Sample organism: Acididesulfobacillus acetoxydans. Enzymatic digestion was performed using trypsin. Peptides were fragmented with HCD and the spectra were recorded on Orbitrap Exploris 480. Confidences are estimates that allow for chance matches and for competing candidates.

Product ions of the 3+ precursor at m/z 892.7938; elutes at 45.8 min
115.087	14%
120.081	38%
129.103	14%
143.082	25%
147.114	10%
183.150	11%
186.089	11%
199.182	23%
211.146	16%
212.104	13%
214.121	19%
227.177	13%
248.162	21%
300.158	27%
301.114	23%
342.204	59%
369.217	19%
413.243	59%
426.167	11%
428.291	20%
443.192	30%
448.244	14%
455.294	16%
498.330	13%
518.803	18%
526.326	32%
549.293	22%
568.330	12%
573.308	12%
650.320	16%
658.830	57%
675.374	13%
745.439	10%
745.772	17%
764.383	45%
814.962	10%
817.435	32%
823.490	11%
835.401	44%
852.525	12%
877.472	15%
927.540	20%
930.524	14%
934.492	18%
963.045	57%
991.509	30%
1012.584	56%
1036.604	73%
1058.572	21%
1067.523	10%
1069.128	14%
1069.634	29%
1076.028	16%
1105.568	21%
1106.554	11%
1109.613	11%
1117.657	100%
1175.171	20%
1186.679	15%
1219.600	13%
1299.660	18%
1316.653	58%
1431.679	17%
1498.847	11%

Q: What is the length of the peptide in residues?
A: It contains 26 residues.

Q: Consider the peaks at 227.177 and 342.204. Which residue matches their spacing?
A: The separation is 115.027, consistent with aspartate (D) at residue mass 115.027.

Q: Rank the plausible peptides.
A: LIDLAPSIAGFFDPNNGGLSQTAETK (near certain, 99%)

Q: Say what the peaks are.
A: F immonium at 120.081, y1-H2O at 129.103, y1 at 147.114, a2 at 199.182, b2 at 227.177, y2 at 248.162, internal-DLA at 300.158, b3 at 342.204, internal-LAPS at 369.217, internal-IDLA at 413.243, y4 at 448.244, b4 at 455.294, a5 at 498.330, b5 at 526.326, y5 at 549.293, internal-PSIAGF at 573.308, y13-NH3^2 at 650.320, y13^2 at 658.830, y7 at 764.383, b8 at 823.490, y8 at 877.472, y9 at 934.492, y10 at 991.509, y21-NH3^2 at 1067.523, y21^2 at 1076.028, y12 at 1219.600, y13 at 1316.653, y14 at 1431.679
Looks chimeric with: AAANDPIVANIQAQLKQIGMNVQLR (3+), giving b2 at 143.082, b3 at 214.121, b5 at 443.192, y7 at 817.435, y8 at 930.524, y10 at 1186.679